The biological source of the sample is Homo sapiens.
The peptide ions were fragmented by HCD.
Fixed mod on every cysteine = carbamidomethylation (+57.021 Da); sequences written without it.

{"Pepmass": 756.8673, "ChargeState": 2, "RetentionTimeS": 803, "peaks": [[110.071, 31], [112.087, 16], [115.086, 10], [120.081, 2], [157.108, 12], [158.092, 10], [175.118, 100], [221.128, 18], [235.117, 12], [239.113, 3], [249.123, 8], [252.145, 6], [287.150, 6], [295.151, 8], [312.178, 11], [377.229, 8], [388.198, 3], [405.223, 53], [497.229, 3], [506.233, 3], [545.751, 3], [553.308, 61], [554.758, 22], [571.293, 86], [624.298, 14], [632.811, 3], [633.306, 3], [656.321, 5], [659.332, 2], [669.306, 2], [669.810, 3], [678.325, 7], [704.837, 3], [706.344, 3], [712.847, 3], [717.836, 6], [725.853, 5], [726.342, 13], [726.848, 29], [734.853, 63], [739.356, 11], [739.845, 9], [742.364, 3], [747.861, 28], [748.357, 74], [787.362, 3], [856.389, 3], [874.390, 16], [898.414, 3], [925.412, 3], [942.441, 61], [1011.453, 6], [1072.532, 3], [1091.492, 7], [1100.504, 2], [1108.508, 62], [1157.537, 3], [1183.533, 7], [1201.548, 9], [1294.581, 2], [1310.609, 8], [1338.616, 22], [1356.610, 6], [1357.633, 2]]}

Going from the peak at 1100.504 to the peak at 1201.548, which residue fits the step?
Measured gap 101.044 versus residue mass 101.048: a match to threonine (T).

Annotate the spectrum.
[(175.118, "y1 +R"), (312.178, "y2 +H"), (571.293, "y5 +SAT"), (787.362, "y7 +TD"), (874.390, "y8 +S"), (1011.453, "y9 +H"), (506.233, "y9++"), (1108.508, "y10 +P"), (554.758, "y10++"), (632.811, "y11++ +R"), (706.344, "y12++ +F"), (249.123, "b2 +TF"), (405.223, "b3 +R"), (942.441, "b8"), (1100.504, "b10 +SA"), (1201.548, "b11 +T"), (1338.616, "b12 +H"), (669.810, "b12++"), (157.108, "y1-H2O"), (158.092, "y1-NH3"), (295.151, "y2-NH3"), (856.389, "y8-H2O"), (497.229, "y9-H2O++"), (1091.492, "y10-NH3"), (545.751, "y10-H2O++"), (624.298, "y11-NH3++"), (388.198, "b3-NH3"), (925.412, "b8-NH3"), (1183.533, "b11-H2O"), (221.128, "a2"), (377.229, "a3"), (747.861, "parent-H2O++"), (748.357, "parent-NH3++"), (235.117, "PH internal"), (239.113, "TH internal"), (110.071, "immonium H"), (112.087, "immonium R-NH3"), (120.081, "immonium F")]

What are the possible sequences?
TFRPHSTDSATHR
Conf.: near certain, 99%

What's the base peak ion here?
The ion observed at m/z 175.118 is y1. It represents the last residue (R), charge 1+.

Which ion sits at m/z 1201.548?
Peak at m/z 1201.548, assigned b11: the first 11 residues (TFRPHSTDSAT), charge 1+.